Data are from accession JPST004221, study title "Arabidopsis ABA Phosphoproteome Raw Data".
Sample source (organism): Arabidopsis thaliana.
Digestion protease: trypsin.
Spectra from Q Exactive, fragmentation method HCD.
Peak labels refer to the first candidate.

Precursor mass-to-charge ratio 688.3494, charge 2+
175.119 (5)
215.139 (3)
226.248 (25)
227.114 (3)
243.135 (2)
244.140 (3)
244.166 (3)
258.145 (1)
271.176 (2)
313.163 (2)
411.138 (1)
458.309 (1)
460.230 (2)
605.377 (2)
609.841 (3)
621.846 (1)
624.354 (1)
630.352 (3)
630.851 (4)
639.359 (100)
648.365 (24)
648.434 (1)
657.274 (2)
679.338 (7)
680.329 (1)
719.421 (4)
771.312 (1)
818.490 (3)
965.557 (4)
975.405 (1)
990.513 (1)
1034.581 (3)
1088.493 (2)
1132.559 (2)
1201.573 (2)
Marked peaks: 175.119 = y1 +R | 458.309 = y4 +GLI | 605.377 = y5 +F | 719.421 = y6 +N | 818.490 = y7 +V | 965.557 = y8 +F | 1132.559 = y9 +S(ph) | 244.140 = b2 +SR | 411.138 = b3 +S(ph) | 657.274 = b5 +FV | 771.312 = b6 +N | 975.405 = b8 +FG | 1088.493 = b9 +L | 1201.573 = b10 +I | 271.176 = y2-17 | 1034.581 = y9-98 | 227.114 = b2-17 | 313.163 = b3-98 | 460.230 = b4-98 | 990.513 = b9-98 | 639.359 = p-98^2+ | 679.338 = p-18^2+
Peptide call: SRS(ph)FVNFGLIR
Certainty: 99%
Formula: C59H95N18O18P; Precursor mass error: +2.4 ppm; Intensity explained: 68%; Cleavages seen: 9 of 10; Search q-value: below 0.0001; Precursor neutral mass: 1374.684 Da